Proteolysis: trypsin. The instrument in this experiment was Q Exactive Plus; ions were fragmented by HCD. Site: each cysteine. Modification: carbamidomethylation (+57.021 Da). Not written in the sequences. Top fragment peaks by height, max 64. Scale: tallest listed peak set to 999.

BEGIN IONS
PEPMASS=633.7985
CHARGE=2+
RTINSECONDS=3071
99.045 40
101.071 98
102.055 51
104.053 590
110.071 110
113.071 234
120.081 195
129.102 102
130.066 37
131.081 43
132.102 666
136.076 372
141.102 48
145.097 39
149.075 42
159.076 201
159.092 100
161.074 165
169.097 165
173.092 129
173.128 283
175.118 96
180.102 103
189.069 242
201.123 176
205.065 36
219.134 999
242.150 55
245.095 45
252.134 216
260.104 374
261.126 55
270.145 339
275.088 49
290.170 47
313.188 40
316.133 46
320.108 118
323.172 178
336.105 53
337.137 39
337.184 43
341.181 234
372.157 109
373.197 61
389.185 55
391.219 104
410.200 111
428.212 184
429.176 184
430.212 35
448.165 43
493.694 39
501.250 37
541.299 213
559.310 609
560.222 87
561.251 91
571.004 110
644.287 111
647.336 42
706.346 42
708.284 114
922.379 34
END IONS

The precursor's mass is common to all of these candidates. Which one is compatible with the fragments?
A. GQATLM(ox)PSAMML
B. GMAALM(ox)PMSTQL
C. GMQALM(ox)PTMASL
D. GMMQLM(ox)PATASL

D: GMMQLM(ox)PATASL.

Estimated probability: 0.99
Labelled peaks:
* 132.102 = y1 +L
* 219.134 = y2 +S
* 290.170 = y3 +A
* 391.219 = y4 +T
* 559.310 = y6 +PA
* 706.346 = y7 +M(ox)
* 189.069 = b2 +GM
* 320.108 = b3 +M
* 448.165 = b4 +Q
* 561.251 = b5 +L
* 708.284 = b6 +M(ox)
* 201.123 = y2-H2O
* 541.299 = y6-H2O
* 644.287 = b6-CH4SO
* 161.074 = a2
* 131.081 = int(AS-CO)
* 141.102 = int(PA-CO)
* 145.097 = int(AT-CO)
* 159.076 = int(AS)
* 169.097 = int(PA)
* 173.092 = int(AT)
* 242.150 = int(QL)
* 245.095 = int(M(ox)P)
* 252.134 = int(PAT-H2O)
* 260.104 = int(MQ)
* 261.126 = int(LM(ox))
* 270.145 = int(PAT)
* 316.133 = int(M(ox)PA)
* 341.181 = int(PATA)
* 389.185 = int(QLM(ox))
* 428.212 = int(PATAS)
* 101.071 = immonium Q
* 104.053 = immonium M